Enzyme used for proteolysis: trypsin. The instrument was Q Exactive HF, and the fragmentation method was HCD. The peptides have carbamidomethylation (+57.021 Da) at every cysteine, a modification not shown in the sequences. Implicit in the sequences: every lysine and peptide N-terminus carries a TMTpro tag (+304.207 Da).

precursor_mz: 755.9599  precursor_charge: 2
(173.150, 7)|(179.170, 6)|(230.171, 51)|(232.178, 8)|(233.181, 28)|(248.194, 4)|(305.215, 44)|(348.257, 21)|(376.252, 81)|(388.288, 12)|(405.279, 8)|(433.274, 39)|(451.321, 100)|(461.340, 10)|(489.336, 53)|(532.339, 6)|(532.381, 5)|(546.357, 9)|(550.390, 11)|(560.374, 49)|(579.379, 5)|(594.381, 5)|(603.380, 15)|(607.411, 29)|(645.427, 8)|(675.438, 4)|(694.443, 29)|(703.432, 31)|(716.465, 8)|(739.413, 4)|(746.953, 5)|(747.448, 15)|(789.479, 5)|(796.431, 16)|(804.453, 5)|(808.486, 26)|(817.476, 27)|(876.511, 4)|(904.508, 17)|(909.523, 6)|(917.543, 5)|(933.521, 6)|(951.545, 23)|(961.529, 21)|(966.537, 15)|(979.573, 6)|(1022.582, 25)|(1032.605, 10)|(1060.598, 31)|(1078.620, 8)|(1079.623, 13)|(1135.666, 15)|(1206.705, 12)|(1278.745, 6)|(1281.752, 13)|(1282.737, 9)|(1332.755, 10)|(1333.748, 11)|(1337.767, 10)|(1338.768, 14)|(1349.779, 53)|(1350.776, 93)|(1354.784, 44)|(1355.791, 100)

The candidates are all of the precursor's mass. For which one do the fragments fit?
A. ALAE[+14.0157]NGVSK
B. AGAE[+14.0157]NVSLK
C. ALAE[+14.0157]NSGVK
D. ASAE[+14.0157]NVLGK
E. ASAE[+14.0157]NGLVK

Choice C, ALAE[+14.0157]NSGVK.

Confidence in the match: 90%
Annotated peaks:
305.22 tag ion
348.26 a1
376.25 b1
451.32 y1
461.34 a2
489.34 b2
532.38 a3
550.39 y2
560.37 b3
607.41 y3
675.44 a4
694.44 y4
703.43 b4
746.95 p-H2O 2+
747.45 p-NH3 2+
789.48 a5
808.49 y5
817.48 b5
876.51 a6
904.51 b6
951.55 y6
961.53 b7
1022.58 y7
1032.61 a8
1060.60 b8
1135.67 y8